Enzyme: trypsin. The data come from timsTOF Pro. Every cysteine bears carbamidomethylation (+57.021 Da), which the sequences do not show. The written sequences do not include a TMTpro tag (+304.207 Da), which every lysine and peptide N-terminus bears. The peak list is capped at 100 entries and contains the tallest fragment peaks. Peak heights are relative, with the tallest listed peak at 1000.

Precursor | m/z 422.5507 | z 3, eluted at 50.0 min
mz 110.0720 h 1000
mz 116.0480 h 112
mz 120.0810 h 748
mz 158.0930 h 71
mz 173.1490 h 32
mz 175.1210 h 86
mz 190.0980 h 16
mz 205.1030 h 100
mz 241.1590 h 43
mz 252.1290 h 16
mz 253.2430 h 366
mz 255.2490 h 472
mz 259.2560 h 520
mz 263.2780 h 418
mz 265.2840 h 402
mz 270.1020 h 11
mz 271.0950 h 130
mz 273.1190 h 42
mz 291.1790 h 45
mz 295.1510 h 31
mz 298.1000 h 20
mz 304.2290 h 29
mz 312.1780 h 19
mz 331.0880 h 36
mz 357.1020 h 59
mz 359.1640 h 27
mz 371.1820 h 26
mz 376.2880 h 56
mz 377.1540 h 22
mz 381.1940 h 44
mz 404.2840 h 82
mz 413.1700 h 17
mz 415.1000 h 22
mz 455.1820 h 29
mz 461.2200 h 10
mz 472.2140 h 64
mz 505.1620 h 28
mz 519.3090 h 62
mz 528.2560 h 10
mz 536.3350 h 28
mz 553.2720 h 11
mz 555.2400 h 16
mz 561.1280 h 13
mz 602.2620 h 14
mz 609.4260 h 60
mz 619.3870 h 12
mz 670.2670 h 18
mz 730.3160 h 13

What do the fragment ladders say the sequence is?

Precursor record: m/z 422.5507 | charge 3+ | neutral mass 1264.630 Da.

y ladder from the C-terminus, baseline water + proton = 19.018:
y1 175.1210: +156.1032 = R
y2 312.1780: +137.0570 = H
y3 472.2140: +160.0360 = C(+57.02)
The last y ion falls 793.42 short of MH+, which corresponds to a gap of unknown composition

b ions in order from the N-terminus, measured from a proton (1.007):
b1 404.2840: +403.2767 = V with the terminal +304.21
b2 519.3090: +115.0250 = D

Between the cleavages of b 519.3090 and y 472.2140, by the precursor mass: 275.12 = possibly F + Q (order not shown)

These steps get as far as VD<275.12>CHR, leaving the gaps open.

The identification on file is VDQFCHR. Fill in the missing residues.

275.12 = QF (calculated 275.127)
The peptide's calculated mass is 1264.631 Da.

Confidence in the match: 99%
Peak labels:
mz,ion
110.0720,Imm-H
120.0810,Imm-F
158.0930,y1-NH3
175.1210,y1
270.1020,int. CH-CO
295.1510,y2-NH3
298.1000,int. CH
312.1780,y2
376.2880,a1
404.2840,b1
455.1820,y3-NH3
472.2140,y3
519.3090,b2
602.2620,y4-NH3
730.3160,y5-NH3